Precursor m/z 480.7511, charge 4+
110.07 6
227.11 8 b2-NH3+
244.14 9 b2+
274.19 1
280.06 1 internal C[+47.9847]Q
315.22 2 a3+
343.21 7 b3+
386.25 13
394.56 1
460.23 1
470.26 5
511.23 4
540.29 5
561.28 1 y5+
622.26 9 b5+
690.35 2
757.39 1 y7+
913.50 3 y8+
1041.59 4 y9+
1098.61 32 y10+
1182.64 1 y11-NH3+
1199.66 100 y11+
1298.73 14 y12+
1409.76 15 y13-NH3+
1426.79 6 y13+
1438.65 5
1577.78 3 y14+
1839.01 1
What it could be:
  SRVC[+47.9847]QVTGKRPVTGNNR (confidence 90%)
Mods: trioxidation on C4
Formula: C75H134N30O27S
Calculated monoisotopic mass: 1918.9755 Da
Precursor error: -0.1 ppm
Bonds covered: 10 of 16
Organism: Escherichia coli
Measured neutral mass: 1918.975 Da
Stretches of unproven order: S1-R2, P11-V12, T13-R17

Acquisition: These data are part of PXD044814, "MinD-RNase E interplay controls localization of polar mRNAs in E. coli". The biological material was derived from Escherichia coli. Sample conditions: strain: chi1488 (minicell-producing); material: minicells (cell poles); extract: anti-GFP pull-down of MS2-GFP-bound RNA, on-bead tryptic digest. Protease for the digest: trypsin. Data were collected on Q Exactive Plus. Processing: isotope clusters collapsed and converted to charge 1; other peaks left as measured.